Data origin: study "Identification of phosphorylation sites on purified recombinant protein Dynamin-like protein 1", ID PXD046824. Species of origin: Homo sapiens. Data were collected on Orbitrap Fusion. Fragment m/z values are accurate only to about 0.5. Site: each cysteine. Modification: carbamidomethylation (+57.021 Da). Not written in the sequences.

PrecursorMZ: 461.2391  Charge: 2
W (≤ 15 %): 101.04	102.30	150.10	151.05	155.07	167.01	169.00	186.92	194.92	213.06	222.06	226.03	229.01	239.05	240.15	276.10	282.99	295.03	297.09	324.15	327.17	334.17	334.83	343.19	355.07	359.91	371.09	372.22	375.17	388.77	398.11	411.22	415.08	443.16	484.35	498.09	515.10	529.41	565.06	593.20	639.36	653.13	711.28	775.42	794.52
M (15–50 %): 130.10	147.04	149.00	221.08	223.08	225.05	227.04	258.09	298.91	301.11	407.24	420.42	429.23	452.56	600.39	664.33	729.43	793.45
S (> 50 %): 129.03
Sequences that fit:
#1 KEAADM(ox)LK 99%
PTMs: oxidation on M6
Precursor mass error: -0.1 ppm
Share of listed intensity explained: 41%
Protein's organism: Homo sapiens
Fragment annotation:
| m/z | ion |
|---|---|
| 101.04 | a1 |
| 129.03 | y1-H2O |
| 147.04 | y1 |
| 240.15 | b2-H2O |
| 258.09 | b2 |
| 297.09 | y5++ |
| 301.11 | a3 |
| 407.24 | y3 |
| 452.56 | p-H2O++ |
| 498.09 | b5-NH3 |
| 515.10 | b5 |
| 593.20 | y5 |
| 664.33 | y6 |
| 793.45 | y7 |
| 794.52 | y7 isotope |